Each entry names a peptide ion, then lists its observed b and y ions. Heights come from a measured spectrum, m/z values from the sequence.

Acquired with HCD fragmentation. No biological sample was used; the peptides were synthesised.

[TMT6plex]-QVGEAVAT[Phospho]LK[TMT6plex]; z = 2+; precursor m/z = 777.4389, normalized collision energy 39
> (358.2288,100%) = b1
> (376.2757,75%) = y1
> (714.3984,45%) = b5
> (489.3598,39%) = y2
> (457.2972,32%) = b2
> (643.3613,32%) = b4
> (514.3187,15%) = b3
> (884.5039,12%) = b7

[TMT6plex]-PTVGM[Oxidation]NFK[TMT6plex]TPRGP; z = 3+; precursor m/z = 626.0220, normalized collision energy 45
> (426.2459,100%) = y4
> (428.2707,77%) = b2
> (584.3605,54%) = b4
> (173.0921,40%) = y2
> (116.0706,29%) = y1
> (527.3391,27%) = b3
> (573.3351,21%) = y8++
> (527.2936,15%) = y5
> (516.3136,11%) = y7++
> (329.1932,8%) = y3
> (884.5515,8%) = y6
> (442.7794,6%) = y6++
> (731.3959,5%) = b5
> (1031.6199,5%) = y7
> (675.3862,4%) = b8++

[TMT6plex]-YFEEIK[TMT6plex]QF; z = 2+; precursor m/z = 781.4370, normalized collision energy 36
> (798.3871,100%) = b4
> (393.2336,57%) = b1
> (911.4712,52%) = b5
> (669.3445,51%) = b3
> (1169.6404,51%) = y7
> (651.4027,50%) = y3
> (634.8682,45%) = b6++
> (698.8975,37%) = b7++
> (764.4868,33%) = y4
> (1022.5720,31%) = y6
> (893.5294,29%) = y5
> (540.3019,24%) = b2

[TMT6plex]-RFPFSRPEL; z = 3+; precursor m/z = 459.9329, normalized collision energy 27
> (601.3304,100%) = y5
> (193.6393,38%) = b1++
> (845.4516,36%) = y7
> (267.1735,33%) = b2++
> (510.8007,31%) = b6++
> (132.1019,30%) = y1
> (423.2294,26%) = y7++
> (748.3988,25%) = y6
> (358.1973,23%) = y3
> (389.2341,18%) = b4++
> (386.2713,8%) = b1
> (432.7501,8%) = b5++
> (514.2984,8%) = y4
> (992.5200,5%) = y8
> (496.7636,3%) = y8++

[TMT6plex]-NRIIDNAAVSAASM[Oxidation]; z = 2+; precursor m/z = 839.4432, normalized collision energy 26
> (713.4042,100%) = b12++
> (756.9202,73%) = b13++
> (253.0853,50%) = y2
> (677.8857,47%) = b11++
> (841.5093,37%) = b5
> (598.8511,31%) = b9++
> (642.3671,27%) = b10++
> (166.0532,25%) = y1
> (324.1224,23%) = y3
> (482.1915,23%) = y5
> (1196.6949,18%) = b9
> (395.1595,11%) = y4
> (1097.6265,11%) = b8
> (549.3169,10%) = b8++
> (837.3771,10%) = y9
> (726.4824,8%) = b4
> (1425.8011,8%) = b12
> (513.7983,5%) = b7++
> (581.2599,5%) = y6
> (1283.7269,5%) = b10
> (1354.7640,5%) = b11
> (652.2971,4%) = y7
> (1026.5894,4%) = b7
> (955.5522,3%) = b6

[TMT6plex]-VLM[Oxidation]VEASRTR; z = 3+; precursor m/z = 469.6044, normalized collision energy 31
> (295.6721,100%) = y5++
> (442.3227,45%) = b2
> (589.3581,33%) = b3
> (175.1190,29%) = y1
> (329.2386,16%) = b1
> (688.4265,16%) = b4
> (817.4691,15%) = b5
> (409.7276,9%) = y7++
> (616.8472,9%) = b9++
> (719.3795,9%) = y6
> (276.1666,8%) = y2
> (539.7873,8%) = y9++
> (360.1934,7%) = y6++
> (566.3233,7%) = b8++
> (519.2997,5%) = y4
> (260.1535,4%) = y4++
> (216.6375,3%) = y3++
> (432.2677,3%) = y3

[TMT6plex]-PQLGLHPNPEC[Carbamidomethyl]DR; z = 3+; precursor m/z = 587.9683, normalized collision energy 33
> (738.4711,100%) = b5
> (676.2719,89%) = y5
> (887.3676,78%) = y7
> (625.3871,44%) = b4
> (875.5300,43%) = b6
> (444.1874,41%) = y7++
> (438.2687,36%) = b6++
> (175.1190,29%) = y1
> (543.8165,23%) = b8++
> (790.3148,16%) = y6
> (338.6396,9%) = y5++
> (450.1765,9%) = y3
> (455.2816,9%) = b2
> (512.7169,9%) = y8++
> (568.3656,7%) = b3
> (794.3930,5%) = b12++
> (579.2191,4%) = y4
> (395.6610,3%) = y6++
> (486.7950,3%) = b7++
> (656.8642,3%) = b10++
> (290.1459,2%) = y2
> (1024.4265,2%) = y8

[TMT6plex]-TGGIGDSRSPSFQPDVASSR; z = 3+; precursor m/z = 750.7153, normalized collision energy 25
> (760.8762,100%) = y14++
> (730.3933,58%) = b6
> (866.4286,25%) = b15++
> (519.2885,17%) = y5

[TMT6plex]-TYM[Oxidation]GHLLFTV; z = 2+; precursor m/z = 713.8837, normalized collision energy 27
> (531.2862,100%) = b7++
> (474.7442,75%) = b6++
> (604.8204,64%) = b8++
> (418.2021,40%) = b5++
> (655.3442,22%) = b9++
> (835.3970,10%) = b5
> (948.4811,9%) = b6
> (219.1339,6%) = y2
> (366.2024,5%) = y3
> (1061.5651,5%) = b7
> (479.2864,2%) = y4
> (592.3705,2%) = y5
> (698.3381,2%) = b4

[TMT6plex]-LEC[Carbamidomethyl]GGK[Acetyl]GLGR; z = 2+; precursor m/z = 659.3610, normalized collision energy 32
> (343.2543,100%) = b1
> (175.1190,96%) = y1
> (472.2969,85%) = b2
> (846.4250,33%) = y8
> (402.2459,29%) = y4
> (686.3944,27%) = y7
> (232.1404,22%) = y2
> (973.4974,22%) = b7
> (632.3275,21%) = b3
> (916.4760,21%) = b6
> (746.3704,19%) = b5
> (1143.6029,19%) = b9
> (458.7416,15%) = b6++
> (689.3490,14%) = b4
> (629.3729,11%) = y6
> (487.2523,10%) = b7++
> (345.2245,8%) = y3
> (1086.5815,8%) = b8

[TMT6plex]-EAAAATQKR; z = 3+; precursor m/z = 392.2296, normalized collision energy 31
> (501.2870,100%) = b3
> (572.3242,73%) = b4
> (532.3202,53%) = y4
> (430.2499,47%) = b2
> (175.1190,38%) = y1
> (431.2725,29%) = y3
> (603.3573,26%) = y5
> (643.3613,18%) = b5
> (359.2128,15%) = b1
> (303.2139,14%) = y2
> (674.3944,12%) = y6
> (266.6637,11%) = y4++
> (302.1823,8%) = y5++
> (816.4686,6%) = y8